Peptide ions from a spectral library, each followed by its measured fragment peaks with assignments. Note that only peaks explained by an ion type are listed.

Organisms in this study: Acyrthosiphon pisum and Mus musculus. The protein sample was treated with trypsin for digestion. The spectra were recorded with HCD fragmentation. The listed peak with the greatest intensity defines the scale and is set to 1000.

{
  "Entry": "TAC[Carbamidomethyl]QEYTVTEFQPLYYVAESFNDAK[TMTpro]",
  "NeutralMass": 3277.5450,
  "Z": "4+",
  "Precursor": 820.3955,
  "m_z": [120.081, 451.320, 522.357, 751.427, 637.384, 136.076, 374.208, 211.144, 183.149, 537.271, 985.528, 276.134, 1185.607, 590.224, 836.325, 231.098, 898.496, 636.340, 753.287, 935.393, 854.335, 289.097, 1114.571, 327.134, 734.401, 418.139, 145.097, 707.378, 299.139, 173.092, 953.403, 230.077, 1036.441, 735.276, 1284.677, 305.214, 968.503, 203.103, 235.144, 461.182, 426.203, 213.087, 201.087, 263.139, 258.109, 572.214, 1168.586],
  "relInt": [1000, 631, 519, 324, 318, 266, 238, 232, 188, 164, 153, 136, 130, 113, 112, 108, 102, 102, 100, 94, 85, 83, 82, 82, 79, 76, 71, 63, 63, 63, 54, 53, 51, 50, 46, 44, 44, 43, 41, 39, 39, 38, 38, 38, 37, 37, 35],
  "annotation": ["imm(F)", "y1", "y2", "y4", "y3", "imm(Y)", "int(PLY)", "int(PL)", "int(PL-CO)", "int(PLYY)", "y6", "int(FQ)", "y8", "b5", "b7-H2O", "int(TE)", "y5", "int(PLYYV)", "b6", "b8-H2O", "b7", "int(C[Carbamidomethyl]Q)", "y7", "int(YY)", "y4-NH3", "int(C[Carbamidomethyl]QE)", "a2", "int(PLYYVA)", "int(YY-CO)", "b2", "b8", "int(ND)", "b9-H2O", "b6-H2O", "y9", "intact tag", "y6-NH3", "int(TE-CO)", "int(YV-CO)", "b4", "int(YYV)", "int(TE-H2O)", "int(AE)", "int(YV)", "int(QE)", "b5-H2O", "y8-NH3"]
}
P(correct): 0.99

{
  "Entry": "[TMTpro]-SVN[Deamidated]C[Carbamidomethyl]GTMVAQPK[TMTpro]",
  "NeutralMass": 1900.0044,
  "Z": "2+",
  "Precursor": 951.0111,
  "m_z": [548.373, 1155.554, 606.342, 1154.551, 1055.483, 1225.589, 924.441, 392.247, 747.468, 1353.647, 305.215, 659.403, 451.320, 491.315, 676.431, 658.421, 766.372, 823.397, 1038.474, 906.428, 1037.471, 1028.491, 846.538, 1127.560, 1027.486, 896.446, 738.379, 1126.556, 978.578, 977.577, 1325.654, 463.320],
  "relInt": [1000, 263, 227, 187, 170, 161, 158, 153, 150, 119, 114, 107, 100, 86, 69, 66, 61, 52, 50, 45, 42, 40, 40, 38, 36, 32, 30, 29, 28, 27, 24, 24],
  "annotation": ["y2", "b8 iso1", "b3", "b8", "b7", "b9", "b6", "b1", "y4", "b10", "intact tag", "y3-NH3", "y1", "b2", "y3", "y3-H2O", "b4", "b5", "b7-H2O iso1", "b6-H2O", "b7-H2O", "a7 iso1", "y5", "a8 iso1", "a7", "a6", "a4", "a8", "y6 iso1", "y6", "a10", "a2"]
}
P(correct): 0.99

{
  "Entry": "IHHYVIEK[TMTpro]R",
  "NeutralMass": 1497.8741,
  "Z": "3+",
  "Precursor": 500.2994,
  "m_z": [110.071, 624.873, 556.343, 251.150, 175.119, 223.155, 416.918, 301.130, 462.604, 304.214, 273.135, 275.125, 474.812, 948.616, 1111.680, 388.209, 136.076, 370.198, 400.198, 247.130, 607.421, 849.547, 616.360, 719.438, 513.282, 832.520, 693.403, 425.277],
  "relInt": [1000, 687, 463, 375, 170, 150, 143, 142, 134, 131, 120, 104, 98, 80, 76, 63, 59, 53, 45, 36, 35, 35, 33, 30, 25, 25, 24, 23],
  "annotation": ["imm(H)", "y7(2+)", "y6(2+)", "b2", "y1", "a2", "y7(3+)", "int(HY)", "y8(3+)", "y2(2+)", "int(HY-CO)", "int(HH)", "y5(2+)", "y5", "y6", "b3", "imm(Y)", "b3-H2O", "int(HYV)", "int(HH-CO)", "y2", "y4", "y7-NH3(2+)", "y3-NH3", "int(HYVI)", "y4-NH3", "y8(2+)", "y4(2+)"]
}
P(correct): 0.99